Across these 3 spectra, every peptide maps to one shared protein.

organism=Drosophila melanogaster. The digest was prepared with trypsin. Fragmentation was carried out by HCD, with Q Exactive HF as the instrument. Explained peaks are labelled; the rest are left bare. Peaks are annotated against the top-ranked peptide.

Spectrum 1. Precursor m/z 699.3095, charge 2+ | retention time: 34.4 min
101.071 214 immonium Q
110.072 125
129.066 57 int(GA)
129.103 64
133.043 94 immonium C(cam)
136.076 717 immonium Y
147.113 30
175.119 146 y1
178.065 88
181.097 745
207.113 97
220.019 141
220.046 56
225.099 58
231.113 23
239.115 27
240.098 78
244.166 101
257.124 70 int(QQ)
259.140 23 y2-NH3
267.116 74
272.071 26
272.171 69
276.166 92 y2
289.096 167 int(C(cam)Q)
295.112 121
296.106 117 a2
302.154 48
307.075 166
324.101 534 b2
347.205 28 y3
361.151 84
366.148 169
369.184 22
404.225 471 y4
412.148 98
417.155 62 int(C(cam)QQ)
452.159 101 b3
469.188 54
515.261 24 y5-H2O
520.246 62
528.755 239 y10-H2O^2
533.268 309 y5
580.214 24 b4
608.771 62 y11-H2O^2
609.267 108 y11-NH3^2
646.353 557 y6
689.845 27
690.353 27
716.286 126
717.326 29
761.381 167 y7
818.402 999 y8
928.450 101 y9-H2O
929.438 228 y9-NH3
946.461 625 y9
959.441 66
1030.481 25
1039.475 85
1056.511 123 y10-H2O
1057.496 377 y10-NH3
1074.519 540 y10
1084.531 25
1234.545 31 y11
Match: YC(cam)QQGDIEGATR
Certainty: 0.99

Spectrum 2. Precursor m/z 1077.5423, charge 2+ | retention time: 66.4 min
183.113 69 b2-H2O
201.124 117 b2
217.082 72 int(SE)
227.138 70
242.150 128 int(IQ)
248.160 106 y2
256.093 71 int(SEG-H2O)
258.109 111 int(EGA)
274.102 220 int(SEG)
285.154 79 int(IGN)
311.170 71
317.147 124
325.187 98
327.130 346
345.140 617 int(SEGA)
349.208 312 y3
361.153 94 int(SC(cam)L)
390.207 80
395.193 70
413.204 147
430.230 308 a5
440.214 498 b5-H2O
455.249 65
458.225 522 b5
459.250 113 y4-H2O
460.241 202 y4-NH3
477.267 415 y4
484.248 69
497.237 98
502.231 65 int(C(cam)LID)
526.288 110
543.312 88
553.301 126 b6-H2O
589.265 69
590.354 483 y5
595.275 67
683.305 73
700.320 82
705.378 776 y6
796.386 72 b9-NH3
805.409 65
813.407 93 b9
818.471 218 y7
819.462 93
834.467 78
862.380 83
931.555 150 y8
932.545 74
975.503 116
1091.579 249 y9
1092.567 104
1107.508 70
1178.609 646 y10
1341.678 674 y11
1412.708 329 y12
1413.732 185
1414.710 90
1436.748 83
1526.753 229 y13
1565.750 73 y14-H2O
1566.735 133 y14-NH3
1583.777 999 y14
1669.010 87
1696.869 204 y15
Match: ISEGAIGNAYSC(cam)LIDIQTTK
Certainty: 0.99

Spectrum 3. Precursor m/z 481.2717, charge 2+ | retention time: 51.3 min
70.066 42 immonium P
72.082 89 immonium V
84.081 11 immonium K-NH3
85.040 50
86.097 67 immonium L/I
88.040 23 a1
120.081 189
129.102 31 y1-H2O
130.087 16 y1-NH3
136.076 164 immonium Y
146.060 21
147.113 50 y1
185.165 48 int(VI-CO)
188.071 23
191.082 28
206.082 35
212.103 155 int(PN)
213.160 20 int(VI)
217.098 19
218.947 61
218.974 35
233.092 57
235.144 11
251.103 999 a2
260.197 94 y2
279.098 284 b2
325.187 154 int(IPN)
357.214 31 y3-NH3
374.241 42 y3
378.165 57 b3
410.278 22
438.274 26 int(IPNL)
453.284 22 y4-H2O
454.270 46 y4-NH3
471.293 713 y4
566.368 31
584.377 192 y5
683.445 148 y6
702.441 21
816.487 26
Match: DYVIPNLK
Certainty: 0.99

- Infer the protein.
  Leucine-rich PPR motif-containing protein, mitochondrial (bsf, Q9VJ86).

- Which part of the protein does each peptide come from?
  YCQQGDIEGATR (185-196), DYVIPNLK (456-463), ISEGAIGNAYSCLIDIQTTK (1309-1328).

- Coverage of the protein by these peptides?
  covered=40; length=1412 residues; coverage=3%